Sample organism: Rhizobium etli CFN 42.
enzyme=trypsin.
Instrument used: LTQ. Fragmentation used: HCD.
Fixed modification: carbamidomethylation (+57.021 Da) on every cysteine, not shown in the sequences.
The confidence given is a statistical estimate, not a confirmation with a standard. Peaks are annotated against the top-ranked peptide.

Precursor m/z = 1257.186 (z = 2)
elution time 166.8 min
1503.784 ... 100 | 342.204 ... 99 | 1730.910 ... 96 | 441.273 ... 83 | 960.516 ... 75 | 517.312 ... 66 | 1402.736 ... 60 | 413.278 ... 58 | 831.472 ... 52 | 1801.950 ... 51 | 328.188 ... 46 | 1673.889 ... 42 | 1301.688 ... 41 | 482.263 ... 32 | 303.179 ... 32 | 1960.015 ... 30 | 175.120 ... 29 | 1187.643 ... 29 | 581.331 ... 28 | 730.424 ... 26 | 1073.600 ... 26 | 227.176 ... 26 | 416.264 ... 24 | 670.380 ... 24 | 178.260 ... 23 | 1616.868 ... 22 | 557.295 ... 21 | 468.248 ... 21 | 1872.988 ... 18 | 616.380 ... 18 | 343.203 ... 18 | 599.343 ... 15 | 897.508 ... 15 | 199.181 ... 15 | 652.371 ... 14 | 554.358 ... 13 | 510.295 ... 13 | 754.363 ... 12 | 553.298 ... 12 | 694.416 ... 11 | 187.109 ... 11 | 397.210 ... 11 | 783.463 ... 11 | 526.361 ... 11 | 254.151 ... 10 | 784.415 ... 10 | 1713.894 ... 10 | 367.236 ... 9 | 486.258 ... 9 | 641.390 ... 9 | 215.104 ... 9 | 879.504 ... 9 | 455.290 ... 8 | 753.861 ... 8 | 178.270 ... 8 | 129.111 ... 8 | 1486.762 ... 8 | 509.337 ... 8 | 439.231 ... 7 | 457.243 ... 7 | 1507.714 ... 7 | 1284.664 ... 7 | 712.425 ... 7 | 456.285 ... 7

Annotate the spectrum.
175.120 y1 | 187.109 DV-CO internal | 199.181 a2 | 215.104 DV internal | 227.176 b2 | 303.179 y2 | 328.188 LDV internal | 342.204 b3 | 413.278 a4 | 416.264 y3 | 441.273 b4 | 517.312 y4 | 526.361 a5 | 554.358 b5 | 616.380 y5 | 641.390 b6 | 694.416 b7-H2O | 712.425 b7 | 730.424 y6 | 783.463 b8 | 831.472 y7 | 879.504 b10-H2O | 897.508 b10 | 960.516 y8 | 1073.600 y9 | 1187.643 y10 | 1284.664 y11-NH3 | 1301.688 y11 | 1402.736 y12 | 1486.762 y13-NH3 | 1503.784 y13 | 1616.868 y14 | 1673.889 y15 | 1713.894 y16-NH3 | 1730.910 y16 | 1801.950 y17 | 1872.988 y18 | 1960.015 y19

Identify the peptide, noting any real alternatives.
{"ILDVISAAGGLTTNNIETNVTLQR": "high"}

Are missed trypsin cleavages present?
Missed sites: 0.

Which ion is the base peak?
The signal at m/z 1503.784 is annotated y13: the last 13 residues (TTNNIETNVTLQR), charge 1+.

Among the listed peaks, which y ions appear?
y1, y2, y3, y4, y5, y6, y7, y8, y9, y10, y11, y12, y13, y14, y15, y16, y17, y18 and y19.